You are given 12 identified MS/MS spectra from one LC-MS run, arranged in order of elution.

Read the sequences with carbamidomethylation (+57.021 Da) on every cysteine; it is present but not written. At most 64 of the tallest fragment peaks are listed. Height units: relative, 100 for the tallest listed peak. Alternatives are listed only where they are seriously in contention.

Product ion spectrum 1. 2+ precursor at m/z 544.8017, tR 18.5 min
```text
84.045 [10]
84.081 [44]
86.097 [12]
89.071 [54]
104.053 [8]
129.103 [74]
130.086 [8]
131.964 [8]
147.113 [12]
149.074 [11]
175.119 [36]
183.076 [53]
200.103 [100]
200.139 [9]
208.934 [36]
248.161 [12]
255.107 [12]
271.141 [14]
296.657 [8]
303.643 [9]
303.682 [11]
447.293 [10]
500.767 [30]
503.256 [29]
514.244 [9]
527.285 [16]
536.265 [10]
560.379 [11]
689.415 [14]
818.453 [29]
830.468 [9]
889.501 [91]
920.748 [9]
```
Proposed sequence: AQAEEIAKTK (99%)
Interpreted peaks: imm E-H2O at 84.045, imm K-NH3 at 84.081, imm L/I at 86.097, y(1)-H2O at 129.103, y(1)-NH3 at 130.086, y(1) at 147.113, b(2)-NH3 at 183.076, b(2) at 200.103, internal-AK at 200.139, y(2) at 248.161, b(3) at 271.141, y(4) at 447.293, y(9)-NH3²⁺ at 500.767, y(5) at 560.379, y(6) at 689.415, y(7) at 818.453, y(8) at 889.501

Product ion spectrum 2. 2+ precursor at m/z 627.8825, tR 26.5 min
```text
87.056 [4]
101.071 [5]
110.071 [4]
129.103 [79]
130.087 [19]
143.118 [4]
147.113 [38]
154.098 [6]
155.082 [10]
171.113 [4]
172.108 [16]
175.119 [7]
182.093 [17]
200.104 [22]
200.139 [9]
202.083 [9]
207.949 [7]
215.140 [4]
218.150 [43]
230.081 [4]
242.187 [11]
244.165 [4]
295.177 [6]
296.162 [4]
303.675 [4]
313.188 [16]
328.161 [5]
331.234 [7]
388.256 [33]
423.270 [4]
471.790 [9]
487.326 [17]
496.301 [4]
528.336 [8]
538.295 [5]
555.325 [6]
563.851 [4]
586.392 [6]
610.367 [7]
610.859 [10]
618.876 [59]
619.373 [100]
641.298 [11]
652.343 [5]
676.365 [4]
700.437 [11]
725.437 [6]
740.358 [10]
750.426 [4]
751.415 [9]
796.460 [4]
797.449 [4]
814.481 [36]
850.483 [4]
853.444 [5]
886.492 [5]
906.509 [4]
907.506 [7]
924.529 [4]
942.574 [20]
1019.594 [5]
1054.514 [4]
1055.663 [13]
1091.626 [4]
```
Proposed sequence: QALKNNVVGLAK (99%)
Interpreted peaks: imm N at 87.056, a(1) at 101.071, y(1)-H2O at 129.103, y(1)-NH3 at 130.087, internal-GL-CO at 143.118, y(1) at 147.113, internal-GL at 171.113, a(2) at 172.108, b(2)-H2O at 182.093, b(2) at 200.104, y(2)-H2O at 200.139, y(2) at 218.150, internal-LK at 242.187, b(3)-H2O at 295.177, b(3)-NH3 at 296.162, b(3) at 313.188, internal-NNV at 328.161, y(3) at 331.234, y(4) at 388.256, b(4)-H2O at 423.270, y(9)²⁺ at 471.790, y(5) at 487.326, y(10)²⁺ at 528.336, b(5)-NH3 at 538.295, b(5) at 555.325, y(11)²⁺ at 563.851, y(6) at 586.392, p-H2O²⁺ at 618.876, p-NH3²⁺ at 619.373, b(6)-NH3 at 652.343, y(7) at 700.437, b(7)-H2O at 750.426, b(7)-NH3 at 751.415, y(8)-NH3 at 797.449, y(8) at 814.481, b(8)-NH3 at 850.483, b(9)-NH3 at 907.506, b(9) at 924.529, y(9) at 942.574, b(10)-H2O at 1019.594, y(10) at 1055.663, b(11)-NH3 at 1091.626

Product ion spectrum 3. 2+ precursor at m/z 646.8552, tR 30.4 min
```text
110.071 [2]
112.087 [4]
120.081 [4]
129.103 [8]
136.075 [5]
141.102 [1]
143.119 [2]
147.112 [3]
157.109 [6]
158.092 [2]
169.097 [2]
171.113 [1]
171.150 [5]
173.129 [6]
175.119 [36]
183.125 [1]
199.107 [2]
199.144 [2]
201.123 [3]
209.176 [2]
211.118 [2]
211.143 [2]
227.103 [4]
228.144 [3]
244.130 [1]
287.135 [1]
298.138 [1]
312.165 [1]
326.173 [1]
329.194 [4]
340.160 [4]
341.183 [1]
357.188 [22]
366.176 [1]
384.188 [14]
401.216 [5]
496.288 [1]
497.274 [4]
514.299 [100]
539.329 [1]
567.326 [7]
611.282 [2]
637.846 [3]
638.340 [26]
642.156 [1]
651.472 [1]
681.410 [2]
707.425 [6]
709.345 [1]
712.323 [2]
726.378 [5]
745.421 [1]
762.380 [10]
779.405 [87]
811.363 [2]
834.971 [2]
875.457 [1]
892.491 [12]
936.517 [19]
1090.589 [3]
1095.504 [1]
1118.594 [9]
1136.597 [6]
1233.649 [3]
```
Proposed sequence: RAEPLPDLPER (99%)
Interpreted peaks: imm R-NH3 at 112.087, y(1)-H2O at 157.109, y(1)-NH3 at 158.092, y(1) at 175.119, internal-EP-CO at 199.107, b(2)-NH3 at 211.118, internal-PL at 211.143, internal-EP at 227.103, b(2) at 228.144, y(2)-NH3 at 287.135, internal-AEP at 298.138, internal-LPD at 326.173, a(3) at 329.194, b(3)-NH3 at 340.160, b(3) at 357.188, y(3)-NH3 at 384.188, y(3) at 401.216, y(4)-H2O at 496.288, y(4)-NH3 at 497.274, y(4) at 514.299, a(5) at 539.329, b(5) at 567.326, p-H2O²⁺ at 637.846, p-NH3²⁺ at 638.340, y(6) at 726.378, b(7)-NH3 at 762.380, b(7) at 779.405, b(8)-NH3 at 875.457, b(8) at 892.491, y(8) at 936.517, a(10) at 1090.589, b(10) at 1118.594, y(10) at 1136.597

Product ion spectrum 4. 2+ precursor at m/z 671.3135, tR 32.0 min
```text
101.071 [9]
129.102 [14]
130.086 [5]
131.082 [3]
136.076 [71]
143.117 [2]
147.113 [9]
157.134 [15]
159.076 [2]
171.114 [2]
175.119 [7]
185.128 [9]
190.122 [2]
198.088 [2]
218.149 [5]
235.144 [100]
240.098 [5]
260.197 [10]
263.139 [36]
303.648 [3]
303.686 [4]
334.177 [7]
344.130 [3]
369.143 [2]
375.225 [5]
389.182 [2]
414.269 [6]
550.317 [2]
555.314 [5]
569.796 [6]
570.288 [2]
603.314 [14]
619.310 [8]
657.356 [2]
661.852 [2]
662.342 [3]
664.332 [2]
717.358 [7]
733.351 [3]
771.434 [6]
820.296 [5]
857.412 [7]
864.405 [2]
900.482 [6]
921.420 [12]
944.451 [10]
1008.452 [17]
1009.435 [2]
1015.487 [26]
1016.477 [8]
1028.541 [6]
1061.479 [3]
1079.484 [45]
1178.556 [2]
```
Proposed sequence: YVASGM[+15.9949]NPMDLK (95%); or YVASGMNPM[+15.9949]DLK (5%)
Interpreted peaks under the best match: y(1)-H2O at 129.102, y(1)-NH3 at 130.086, internal-AS-CO at 131.082, imm Y at 136.076, internal-VA-CO at 143.117, y(1) at 147.113, internal-AS at 159.076, internal-VA at 171.114, a(2) at 235.144, y(2) at 260.197, b(2) at 263.139, b(3) at 334.177, internal-PMD at 344.130, y(3) at 375.225, y(5) at 603.314, y(6) at 717.358, y(7) at 864.405, y(8) at 921.420, y(9)-CH4SO at 944.451, y(9) at 1008.452, y(10)-CH4SO at 1015.487, y(10)-H2O at 1061.479, y(10) at 1079.484, y(11) at 1178.556

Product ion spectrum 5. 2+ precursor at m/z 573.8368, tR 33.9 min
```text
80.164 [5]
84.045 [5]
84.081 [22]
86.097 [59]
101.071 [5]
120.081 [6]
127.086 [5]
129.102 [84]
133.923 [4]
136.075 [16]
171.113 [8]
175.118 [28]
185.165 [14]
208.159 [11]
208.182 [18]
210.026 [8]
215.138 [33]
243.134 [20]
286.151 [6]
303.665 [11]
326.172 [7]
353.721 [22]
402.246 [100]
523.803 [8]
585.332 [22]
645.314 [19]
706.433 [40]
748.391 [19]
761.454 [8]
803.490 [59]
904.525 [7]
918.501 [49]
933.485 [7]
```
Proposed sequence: ELTPPAHLIR (90%)
Interpreted peaks: imm E-H2O at 84.045, imm L/I at 86.097, y(1) at 175.118, a(2) at 215.138, b(2) at 243.134, b(3)-H2O at 326.172, y(6)²⁺ at 353.721, y(7)²⁺ at 402.246, y(6) at 706.433, y(7) at 803.490, y(8) at 904.525

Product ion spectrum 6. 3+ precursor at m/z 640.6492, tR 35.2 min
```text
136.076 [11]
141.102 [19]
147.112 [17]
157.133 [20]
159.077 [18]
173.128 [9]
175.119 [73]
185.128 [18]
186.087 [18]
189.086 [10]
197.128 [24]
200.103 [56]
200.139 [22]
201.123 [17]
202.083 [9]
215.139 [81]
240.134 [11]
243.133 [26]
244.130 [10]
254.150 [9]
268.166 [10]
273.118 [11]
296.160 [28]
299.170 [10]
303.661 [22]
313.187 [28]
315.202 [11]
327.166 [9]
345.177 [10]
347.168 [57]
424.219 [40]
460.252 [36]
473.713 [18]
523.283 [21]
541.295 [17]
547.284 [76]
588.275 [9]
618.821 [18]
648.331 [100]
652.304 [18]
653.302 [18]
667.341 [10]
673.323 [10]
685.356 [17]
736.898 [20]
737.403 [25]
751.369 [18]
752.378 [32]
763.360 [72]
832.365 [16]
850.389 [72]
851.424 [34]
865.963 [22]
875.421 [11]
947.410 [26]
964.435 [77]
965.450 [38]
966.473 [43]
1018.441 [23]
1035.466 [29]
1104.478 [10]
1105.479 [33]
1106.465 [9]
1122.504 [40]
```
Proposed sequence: EIAQVGSISANSDTSIGDR (99%)
Interpreted peaks: internal-IA-CO at 157.133, internal-SA at 159.077, internal-SI-CO at 173.128, y(1) at 175.119, internal-IA at 185.128, internal-AN at 186.087, internal-TS at 189.086, internal-AQ at 200.103, internal-SI at 201.123, internal-NS at 202.083, a(2) at 215.139, b(2) at 243.133, internal-VGS at 244.130, y(2)-NH3 at 273.118, b(3)-H2O at 296.160, internal-AQV at 299.170, internal-IAQ at 313.187, internal-GSIS at 345.177, y(3) at 347.168, b(4)-H2O at 424.219, y(4) at 460.252, y(9)-H2O²⁺ at 473.713, b(5)-H2O at 523.283, b(5) at 541.295, y(5) at 547.284, y(6) at 648.331, y(13)-NH3²⁺ at 653.302, b(7)-H2O at 667.341, b(7) at 685.356, y(7) at 763.360, y(8) at 850.389, y(9)-NH3 at 947.410, y(9) at 964.435, y(10)-NH3 at 1018.441, y(10) at 1035.466, y(11)-NH3 at 1105.479, y(11) at 1122.504

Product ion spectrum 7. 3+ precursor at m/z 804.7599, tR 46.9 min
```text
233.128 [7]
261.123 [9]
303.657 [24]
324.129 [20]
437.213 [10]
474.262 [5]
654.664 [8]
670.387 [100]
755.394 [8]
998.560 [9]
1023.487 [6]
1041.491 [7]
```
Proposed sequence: GEHLPFSATTPYINTIPVGAQAK (90%)
Interpreted peaks: internal-PY-CO at 233.128, internal-PY at 261.123, b(3) at 324.129, b(4) at 437.213, y(5) at 474.262, y(7) at 670.387, y(10) at 998.560, b(10)-H2O at 1023.487, b(10) at 1041.491

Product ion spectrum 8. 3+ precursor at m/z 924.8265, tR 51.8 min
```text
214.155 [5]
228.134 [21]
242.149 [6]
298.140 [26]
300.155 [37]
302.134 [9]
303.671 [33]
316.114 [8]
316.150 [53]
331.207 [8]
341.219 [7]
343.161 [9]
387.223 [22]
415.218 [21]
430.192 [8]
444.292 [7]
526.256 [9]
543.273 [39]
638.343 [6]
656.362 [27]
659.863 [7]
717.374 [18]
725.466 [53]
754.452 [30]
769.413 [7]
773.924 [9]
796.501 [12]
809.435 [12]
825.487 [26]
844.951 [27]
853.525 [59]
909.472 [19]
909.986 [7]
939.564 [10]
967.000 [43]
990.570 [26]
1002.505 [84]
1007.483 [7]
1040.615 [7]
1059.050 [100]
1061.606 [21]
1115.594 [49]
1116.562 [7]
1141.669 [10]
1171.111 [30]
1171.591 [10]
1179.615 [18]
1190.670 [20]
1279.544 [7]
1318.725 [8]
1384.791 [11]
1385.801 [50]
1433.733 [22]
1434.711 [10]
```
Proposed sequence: LSDVQILADEAALDKEAHGAPIAIVGR (90%)
Interpreted peaks: internal-QI-CO at 214.155, internal-VQ at 228.134, internal-QI at 242.149, b(3)-H2O at 298.140, internal-SDV at 302.134, internal-ADE at 316.114, b(3) at 316.150, y(3) at 331.207, internal-VQI at 341.219, internal-DVQ at 343.161, a(4) at 387.223, b(4) at 415.218, internal-SDVQ at 430.192, y(4) at 444.292, b(5)-NH3 at 526.256, b(5) at 543.273, b(6)-H2O at 638.343, b(6) at 656.362, y(7) at 725.466, y(15)²⁺ at 773.924, y(8) at 796.501, y(9) at 853.525, y(19)²⁺ at 967.000, y(10) at 990.570, y(11) at 1061.606, y(22)²⁺ at 1115.594, y(23)-NH3²⁺ at 1171.111, y(12) at 1190.670
Probable co-eluting peptide: IADYPFTTLAPNLGVVR [z=2] - b(3) at 300.155, y(7) at 754.452, y(8) at 825.487, y(13) at 1384.791

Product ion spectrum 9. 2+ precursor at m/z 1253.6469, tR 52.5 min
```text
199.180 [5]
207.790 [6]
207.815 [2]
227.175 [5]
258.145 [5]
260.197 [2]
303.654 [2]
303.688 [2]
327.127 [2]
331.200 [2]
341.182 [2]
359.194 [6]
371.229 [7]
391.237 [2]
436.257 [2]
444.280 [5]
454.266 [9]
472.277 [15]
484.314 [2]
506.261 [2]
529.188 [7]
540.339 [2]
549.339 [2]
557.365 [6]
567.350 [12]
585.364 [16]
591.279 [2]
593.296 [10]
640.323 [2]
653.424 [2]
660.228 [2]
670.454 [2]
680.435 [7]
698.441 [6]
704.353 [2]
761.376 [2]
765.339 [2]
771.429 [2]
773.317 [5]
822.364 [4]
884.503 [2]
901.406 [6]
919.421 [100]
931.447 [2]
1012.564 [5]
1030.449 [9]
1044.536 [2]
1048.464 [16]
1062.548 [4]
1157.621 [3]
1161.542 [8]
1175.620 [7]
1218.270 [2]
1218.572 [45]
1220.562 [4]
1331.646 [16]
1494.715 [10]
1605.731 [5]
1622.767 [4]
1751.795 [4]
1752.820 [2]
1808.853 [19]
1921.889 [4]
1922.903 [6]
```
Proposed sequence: ILTSGLLGEQYVGLEPGGDSEMLK (90%)
Interpreted peaks: a(2) at 199.180, b(2) at 227.175, internal-SGL at 258.145, y(2) at 260.197, internal-PGGD at 327.127, internal-LTSG at 359.194, internal-SGLL at 371.229, y(3) at 391.237, a(5) at 444.280, b(5)-H2O at 454.266, b(5) at 472.277, a(6) at 557.365, b(6)-H2O at 567.350, b(6) at 585.364, b(7)-H2O at 680.435, b(7) at 698.441, b(9) at 884.503, b(10) at 1012.564, b(11)-H2O at 1157.621, b(11) at 1175.620, y(13) at 1331.646, y(14) at 1494.715, y(15)-NH3 at 1605.731, y(15) at 1622.767, y(16) at 1751.795, y(17) at 1808.853, y(18) at 1921.889, y(18) 13C at 1922.903

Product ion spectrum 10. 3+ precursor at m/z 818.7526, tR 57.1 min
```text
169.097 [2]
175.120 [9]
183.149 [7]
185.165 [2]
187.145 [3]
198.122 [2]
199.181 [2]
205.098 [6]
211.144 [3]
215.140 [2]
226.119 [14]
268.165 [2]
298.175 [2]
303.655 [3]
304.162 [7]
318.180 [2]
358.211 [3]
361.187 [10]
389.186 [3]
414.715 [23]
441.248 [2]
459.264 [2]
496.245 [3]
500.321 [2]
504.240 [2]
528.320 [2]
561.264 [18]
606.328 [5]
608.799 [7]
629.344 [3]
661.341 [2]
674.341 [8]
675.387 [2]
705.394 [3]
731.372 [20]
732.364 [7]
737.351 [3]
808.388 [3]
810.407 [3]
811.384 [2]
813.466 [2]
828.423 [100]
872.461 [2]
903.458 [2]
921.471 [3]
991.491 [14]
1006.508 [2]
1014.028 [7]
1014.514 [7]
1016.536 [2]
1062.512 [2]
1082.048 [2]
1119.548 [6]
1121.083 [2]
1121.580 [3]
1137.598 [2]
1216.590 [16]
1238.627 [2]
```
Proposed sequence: FGLPIFTFVDTPGAYPGIGAEER (99%)
Interpreted peaks: y(1) at 175.120, internal-LP-CO at 183.149, b(2) at 205.098, internal-LP at 211.144, internal-PGA at 226.119, internal-GLP at 268.165, y(2) at 304.162, b(3) at 318.180, internal-PIF at 358.211, y(8)²⁺ at 414.715, internal-PIFT at 459.264, y(9)²⁺ at 496.245, a(5) at 500.321, y(4) at 504.240, b(5) at 528.320, y(5) at 561.264, internal-PIFTF at 606.328, y(12)²⁺ at 608.799, y(6) at 674.341, b(6) at 675.387, internal-PIFTFV at 705.394, y(7) at 731.372, y(8)-H2O at 810.407, y(8)-NH3 at 811.384, y(8) at 828.423, y(9) at 991.491, y(10) at 1062.512, y(11) at 1119.548, b(10) at 1137.598, y(12) at 1216.590, b(11) at 1238.627

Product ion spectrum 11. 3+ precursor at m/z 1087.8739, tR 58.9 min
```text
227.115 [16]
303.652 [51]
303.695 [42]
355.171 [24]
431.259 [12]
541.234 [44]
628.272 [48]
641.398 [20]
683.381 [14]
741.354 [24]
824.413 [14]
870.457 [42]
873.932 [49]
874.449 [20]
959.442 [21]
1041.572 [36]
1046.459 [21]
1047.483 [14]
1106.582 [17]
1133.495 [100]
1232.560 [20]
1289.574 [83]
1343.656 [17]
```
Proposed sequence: IVFDTPAEERFEAALGLLGVSSSMLSGEAGHA (90%)
Interpreted peaks: y(2) at 227.115, y(4) at 355.171, y(6) at 541.234, y(7) at 628.272, y(8) at 741.354, b(16)²⁺ at 873.932, y(10) at 959.442, y(11) at 1046.459, y(12) at 1133.495, y(13) at 1232.560, y(14) at 1289.574, y(27)²⁺ at 1343.656

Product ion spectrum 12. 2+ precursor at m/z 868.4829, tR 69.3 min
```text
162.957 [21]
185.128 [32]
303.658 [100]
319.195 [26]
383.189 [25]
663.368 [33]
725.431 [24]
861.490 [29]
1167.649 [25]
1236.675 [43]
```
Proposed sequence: LAESVFEVVVSGTVTAK (90%)
Interpreted peaks: b(2) at 185.128, y(3) at 319.195, b(4)-H2O at 383.189, y(7) at 663.368, y(9) at 861.490, y(12) at 1236.675

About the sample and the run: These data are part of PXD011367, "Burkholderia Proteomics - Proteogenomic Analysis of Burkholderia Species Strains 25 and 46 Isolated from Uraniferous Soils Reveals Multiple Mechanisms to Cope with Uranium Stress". Taxonomy: Burkholderia sp. H5.7(2011). Proteins were cut into peptides with trypsin. These spectra were measured on Q Exactive.